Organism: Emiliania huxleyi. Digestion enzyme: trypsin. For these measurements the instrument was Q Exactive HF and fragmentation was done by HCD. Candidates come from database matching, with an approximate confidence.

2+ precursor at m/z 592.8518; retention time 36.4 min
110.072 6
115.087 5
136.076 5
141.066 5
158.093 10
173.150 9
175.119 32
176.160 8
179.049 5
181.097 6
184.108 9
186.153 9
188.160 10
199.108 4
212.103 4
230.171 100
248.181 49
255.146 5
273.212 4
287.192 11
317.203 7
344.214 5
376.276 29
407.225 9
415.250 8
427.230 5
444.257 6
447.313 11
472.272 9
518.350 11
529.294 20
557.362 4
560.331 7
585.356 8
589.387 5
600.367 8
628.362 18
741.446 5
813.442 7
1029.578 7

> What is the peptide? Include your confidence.
(tmt)-GGGQVIPTAR
ID confidence: 99%

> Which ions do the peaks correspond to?
158.093: y1-NH3; 175.119: y1; 230.171: intact tag; 287.192: b1; 344.214: b2; 427.230: y4-NH3; 444.257: y4; 529.294: b4; 600.367: a5; 628.362: b5; 741.446: b6

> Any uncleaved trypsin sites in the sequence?
No, none.

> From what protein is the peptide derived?
Uncharacterized protein (EHUX00137_LOCUS27535, A0A7S3WMI9), residues 1107 to 1116; number of other genes with the same peptide: 2.

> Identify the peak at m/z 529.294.
m/z 529.294 is assigned as b4, that is, the first 4 residues (GGGQ), charge 1+.